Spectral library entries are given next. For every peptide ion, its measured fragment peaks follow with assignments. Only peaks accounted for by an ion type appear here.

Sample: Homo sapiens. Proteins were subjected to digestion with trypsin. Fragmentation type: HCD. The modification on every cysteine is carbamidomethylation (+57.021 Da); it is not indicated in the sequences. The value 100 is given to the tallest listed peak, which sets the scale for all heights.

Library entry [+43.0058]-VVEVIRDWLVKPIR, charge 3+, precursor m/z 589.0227
pico 143.082 intens. 28 b1
pico 158.093 intens. 5 y1-NH3
pico 159.092 intens. 8 imm. W
pico 175.119 intens. 29 y1
pico 185.166 intens. 4 internal VI-CO
pico 201.124 intens. 9 internal VE-CO
pico 213.161 intens. 6 internal VI
pico 229.118 intens. 10 internal VE
pico 242.150 intens. 10 b2
pico 288.203 intens. 4 y2
pico 368.231 intens. 7 y3-NH3
pico 371.194 intens. 5 b3
pico 385.256 intens. 29 y3
pico 456.297 intens. 4 y7(2+)
pico 513.351 intens. 17 y4
pico 583.346 intens. 5 b5
pico 591.861 intens. 7 y9(2+)
pico 612.420 intens. 27 y5
pico 648.398 intens. 14 y10(2+)
pico 697.936 intens. 27 y11(2+)
pico 725.506 intens. 10 y6
pico 753.454 intens. 5 y12-H2O(2+)
pico 762.457 intens. 96 y12(2+)
pico 803.483 intens. 6 y13-NH3(2+)
pico 811.991 intens. 100 y13(2+)
pico 854.477 intens. 10 b7
pico 911.587 intens. 6 y7
pico 1023.531 intens. 4 b8-NH3
pico 1026.616 intens. 5 y8
pico 1040.563 intens. 8 b8
Match confidence: 99%

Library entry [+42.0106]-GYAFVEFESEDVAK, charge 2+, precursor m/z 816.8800
pico 120.081 intens. 54 imm. F
pico 129.102 intens. 46 y1-H2O
pico 130.086 intens. 35 y1-NH3
pico 136.075 intens. 97 imm. Y
pico 147.112 intens. 65 y1
pico 218.152 intens. 42 y2
pico 235.108 intens. 50 a2
pico 316.127 intens. 23 b3-H2O
pico 317.217 intens. 30 y3
pico 382.176 intens. 45 internal YAF
pico 432.244 intens. 24 y4
pico 648.320 intens. 31 y6
pico 777.362 intens. 30 y7
pico 807.883 intens. 27 prec-H2O(2+)
pico 808.367 intens. 31 prec-NH3(2+)
pico 924.432 intens. 51 y8
pico 1035.460 intens. 20 y9-H2O
pico 1053.467 intens. 100 y9
pico 1152.539 intens. 41 y10
pico 1299.602 intens. 22 y11
pico 1300.611 intens. 25 y11+i
pico 1316.547 intens. 49 b11
pico 1370.634 intens. 11 y12
pico 1486.647 intens. 17 b13
pico 1533.705 intens. 39 y13
pico 1534.701 intens. 47 y13+i
Match confidence: 90%

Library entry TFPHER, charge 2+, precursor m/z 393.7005
pico 110.072 intens. 9 imm. H
pico 120.082 intens. 20 imm. F
pico 175.119 intens. 14 y1
pico 221.131 intens. 80 a2
pico 235.120 intens. 21 internal PH
pico 269.641 intens. 41 y4(2+)
pico 304.164 intens. 10 y2
pico 424.197 intens. 4 y3-NH3
pico 441.220 intens. 25 y3
pico 521.244 intens. 4 y4-NH3
pico 538.276 intens. 100 y4
Match confidence: 95%